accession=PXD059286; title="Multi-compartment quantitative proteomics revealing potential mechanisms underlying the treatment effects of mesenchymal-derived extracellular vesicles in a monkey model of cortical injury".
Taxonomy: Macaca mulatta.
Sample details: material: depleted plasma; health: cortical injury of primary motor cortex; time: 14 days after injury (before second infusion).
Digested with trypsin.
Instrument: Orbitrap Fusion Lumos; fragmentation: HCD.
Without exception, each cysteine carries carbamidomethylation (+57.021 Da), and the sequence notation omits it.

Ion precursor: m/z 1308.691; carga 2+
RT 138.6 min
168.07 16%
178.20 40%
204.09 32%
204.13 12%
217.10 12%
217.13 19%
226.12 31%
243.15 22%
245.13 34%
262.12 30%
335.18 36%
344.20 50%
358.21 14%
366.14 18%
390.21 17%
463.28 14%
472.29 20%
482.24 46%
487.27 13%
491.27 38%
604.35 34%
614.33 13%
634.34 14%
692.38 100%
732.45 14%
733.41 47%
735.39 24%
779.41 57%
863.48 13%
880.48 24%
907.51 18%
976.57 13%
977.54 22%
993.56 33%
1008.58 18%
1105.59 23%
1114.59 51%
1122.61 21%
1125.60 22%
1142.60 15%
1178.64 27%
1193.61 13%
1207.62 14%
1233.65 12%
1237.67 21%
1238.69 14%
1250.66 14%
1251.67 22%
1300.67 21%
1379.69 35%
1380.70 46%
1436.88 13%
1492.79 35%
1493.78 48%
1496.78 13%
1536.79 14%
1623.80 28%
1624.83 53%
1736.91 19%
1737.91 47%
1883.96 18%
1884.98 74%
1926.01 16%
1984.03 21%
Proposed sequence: FNKPFVFLMIEQNTKSPLFMGK (almost certain)
Molecular formula: C124H190N28O30S2 | Share of listed intensity explained: 52% | Measured neutral mass: 2615.367 Da | Order not fixed by the main ion series: F1-N2, N13-T14, P17-L18, G21-K22
What each peak is: {"y6+": 692.38, "y7+": 779.41, "int. PFV": 344.20, "b6+": 733.41, "y4+": 482.24, "y12+ M+1": 1380.70, "int. PFVF": 491.27, "y3+": 335.18, "y12+": 1379.69, "y13+": 1492.79, "int. PFVFL": 604.35, "b8+": 993.56, "b2+": 262.12, "y14+": 1623.80, "int. PFVFLM": 735.39, "b7+": 880.48, "y10-NH3+": 1105.59, "y10+": 1122.61, "b10+": 1237.67, "int. KPFV": 472.29, "y15+": 1736.91, "y16+": 1883.96, "y8+": 907.51, "b3+": 390.21, "b5+": 634.34, "y11+": 1250.66, "int. LMI": 358.21, "b4+": 487.27, "y2+": 204.13, "y11-NH3+": 1233.65}